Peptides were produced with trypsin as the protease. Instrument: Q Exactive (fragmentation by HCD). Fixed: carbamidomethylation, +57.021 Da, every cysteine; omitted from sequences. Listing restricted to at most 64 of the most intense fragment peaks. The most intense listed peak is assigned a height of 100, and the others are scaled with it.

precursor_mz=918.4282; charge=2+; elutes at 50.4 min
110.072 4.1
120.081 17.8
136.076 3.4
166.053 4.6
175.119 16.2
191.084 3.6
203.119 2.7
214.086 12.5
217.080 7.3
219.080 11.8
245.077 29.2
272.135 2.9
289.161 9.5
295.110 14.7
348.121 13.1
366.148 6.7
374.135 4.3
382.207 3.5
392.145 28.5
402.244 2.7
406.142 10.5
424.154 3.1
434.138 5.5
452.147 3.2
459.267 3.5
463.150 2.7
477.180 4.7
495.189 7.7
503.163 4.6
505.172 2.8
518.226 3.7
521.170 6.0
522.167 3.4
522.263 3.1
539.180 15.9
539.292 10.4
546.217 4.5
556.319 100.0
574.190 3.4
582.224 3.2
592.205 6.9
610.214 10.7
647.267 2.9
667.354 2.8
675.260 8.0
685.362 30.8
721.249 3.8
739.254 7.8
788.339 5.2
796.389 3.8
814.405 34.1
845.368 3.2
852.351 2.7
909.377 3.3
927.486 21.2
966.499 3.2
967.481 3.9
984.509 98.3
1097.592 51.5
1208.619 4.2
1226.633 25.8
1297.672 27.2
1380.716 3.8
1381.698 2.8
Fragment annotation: 120.081 (immonium F) | 175.119 (y_1) | 191.084 (internal M[Oxidation]A-CO) | 217.080 (a_2) | 219.080 (internal M[Oxidation]A) | 245.077 (b_2) | 272.135 (y_2-NH3) | 289.161 (y_2) | 295.110 (internal FM[Oxidation]) | 348.121 (internal M[Oxidation]AE) | 366.148 (internal FM[Oxidation]A) | 374.135 (b_3-H2O) | 382.207 (internal PGLN) | 392.145 (b_3) | 402.244 (y_3) | 406.142 (internal EFM[Oxidation]-H2O) | 424.154 (internal EFM[Oxidation]) | 459.267 (y_4) | 495.189 (internal EFM[Oxidation]A) | 521.170 (b_4-H2O) | 539.180 (b_4) | 539.292 (y_5-NH3) | 546.217 (b_5-CH4SO) | 556.319 (y_5) | 582.224 (a_5) | 592.205 (b_5-H2O) | 610.214 (b_5) | 667.354 (y_6-H2O) | 675.260 (b_6-CH4SO) | 685.362 (y_6) | 721.249 (b_6-H2O) | 739.254 (b_6) | 796.389 (y_14++) | 814.405 (y_7) | 845.368 (b_8-CH4SO) | 927.486 (y_8) | 966.499 (y_9-H2O) | 967.481 (y_9-NH3) | 984.509 (y_9) | 1097.592 (y_10) | 1208.619 (y_11-H2O) | 1226.633 (y_11) | 1297.672 (y_12) | 1380.716 (y_13-CH4SO)
Top candidate: DEFM[Oxidation]AELGLEEPGLNR (confident, 99%)
Modified residues: oxidation on M4; Chemical formula: C78H122N20O29S; Calculated mass: 1834.8407 Da; Intensity explained: 89%; Bond coverage: 14 of 15; Precursor neutral mass: 1834.842 Da